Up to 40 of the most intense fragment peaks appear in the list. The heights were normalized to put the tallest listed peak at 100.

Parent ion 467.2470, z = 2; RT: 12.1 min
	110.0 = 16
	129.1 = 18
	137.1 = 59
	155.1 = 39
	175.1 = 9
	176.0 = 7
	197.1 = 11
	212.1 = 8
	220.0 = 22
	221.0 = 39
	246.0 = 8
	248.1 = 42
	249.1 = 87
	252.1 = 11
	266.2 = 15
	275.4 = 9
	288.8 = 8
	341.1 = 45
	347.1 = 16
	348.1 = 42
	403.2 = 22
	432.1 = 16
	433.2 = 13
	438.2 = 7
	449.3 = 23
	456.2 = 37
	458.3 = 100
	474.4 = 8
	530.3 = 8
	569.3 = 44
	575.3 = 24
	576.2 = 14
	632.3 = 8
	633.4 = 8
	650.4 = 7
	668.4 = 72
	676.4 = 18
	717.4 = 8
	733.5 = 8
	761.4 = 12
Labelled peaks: 110.0 is imm(H), 137.1 is y1-H2O, 155.1 is y1, 248.1 is b2-H2O, 249.1 is b2-NH3, 266.2 is b2, 341.1 is y3, 347.1 is b3-H2O, 348.1 is b3-NH3, 403.2 is y7^2+, 438.2 is y4-H2O, 456.2 is y4, 458.3 is p-H2O^2+, 569.3 is y5, 575.3 is b5-H2O, 632.3 is b6-H2O, 668.4 is y6, 761.4 is b7-H2O
What it could be: {"QHVIDGEK[+8.0142]": "99%"}
Formula: C33[13C]6H64N10[15N]2O14
Calculated monoisotopic mass: 932.4807 Da
Mass error: -1.3 ppm
Intensity explained: 71%
Backbone bonds with an ion: 6 of 7
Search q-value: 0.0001
Taxon: Homo sapiens
Precursor neutral mass: 932.479 Da
Residues the ladder does not order: G6-E7

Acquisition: Sample origin: Homo sapiens. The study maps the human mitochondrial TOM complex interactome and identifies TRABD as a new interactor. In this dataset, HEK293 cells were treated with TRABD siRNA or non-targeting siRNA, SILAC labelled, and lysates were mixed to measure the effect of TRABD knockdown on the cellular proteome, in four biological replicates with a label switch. Experimental condition: strain: HEK293 Flp-In T-REx; material: whole cell lysate; medium: SILAC DMEM high glucose with 10% dialyzed FBS; time: 72 h after siRNA transfection; silac mix: TRABD siRNA versus non-targeting siRNA. Proteins were cut into peptides with trypsin. Measured on Orbitrap Ascend (HCD). Fragments were measured at unit resolution, so match them within 0.5 m/z.